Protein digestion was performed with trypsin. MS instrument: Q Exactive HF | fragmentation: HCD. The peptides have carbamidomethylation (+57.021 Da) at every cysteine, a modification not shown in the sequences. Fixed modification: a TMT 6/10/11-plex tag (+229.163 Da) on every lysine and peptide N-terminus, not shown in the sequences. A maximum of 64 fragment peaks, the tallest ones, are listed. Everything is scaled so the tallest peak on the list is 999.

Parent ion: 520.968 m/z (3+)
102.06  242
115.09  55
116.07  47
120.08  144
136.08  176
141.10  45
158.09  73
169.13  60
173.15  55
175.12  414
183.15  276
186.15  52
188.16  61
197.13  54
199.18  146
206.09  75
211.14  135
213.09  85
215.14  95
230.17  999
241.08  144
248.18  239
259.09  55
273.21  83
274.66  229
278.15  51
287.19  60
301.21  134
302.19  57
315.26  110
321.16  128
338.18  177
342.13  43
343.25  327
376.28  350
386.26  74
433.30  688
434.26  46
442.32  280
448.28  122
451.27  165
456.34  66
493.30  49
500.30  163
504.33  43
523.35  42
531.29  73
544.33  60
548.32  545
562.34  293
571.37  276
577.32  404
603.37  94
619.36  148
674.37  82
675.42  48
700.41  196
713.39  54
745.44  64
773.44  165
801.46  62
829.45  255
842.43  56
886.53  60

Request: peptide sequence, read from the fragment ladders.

The precursor, m/z 520.968 with charge state 3+, has neutral mass 1559.882 Da.

y ions: C-terminus first, starting mass water plus a proton (19.018):
y1 175.12: +156.10 = R
y2 338.18: +163.06 = Y
y3 451.27: +113.09 = L/I
y4 548.32: +97.05 = P
y5 619.36: +71.04 = A
Step from the final y ion to the whole peptide (MH+): 941.53 = a stretch that the mass alone does not identify

b ladder, starting at 1.007 for a proton, read from the N-terminus:
b1 343.25: +342.24 = L/I with the terminal +229.16
b2 442.32: +99.07 = V
b3 571.37: +129.05 = E
b4 700.41: +129.04 = E
b5 829.45: +129.04 = E

Between the cleavages of b 829.45 and y 619.36, by the precursor mass: 113.09 = L/I

The match is the peptide LVEEELAPIYR. Its calculated mass is 1559.876 Da. Telling L from I takes more than these masses.

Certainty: almost certain, 99%
Labelled peaks:
  102.06 Imm-E
  136.08 Imm-Y
  158.09 y1-17
  175.12 y1
  230.17 tag ion
  274.66 y4^2
  315.26 a1
  321.16 y2-17
  338.18 y2
  343.25 b1
  442.32 b2
  451.27 y3
  531.29 y4-17
  548.32 y4
  571.37 b3
  619.36 y5
  700.41 b4
  801.46 a5
  829.45 b5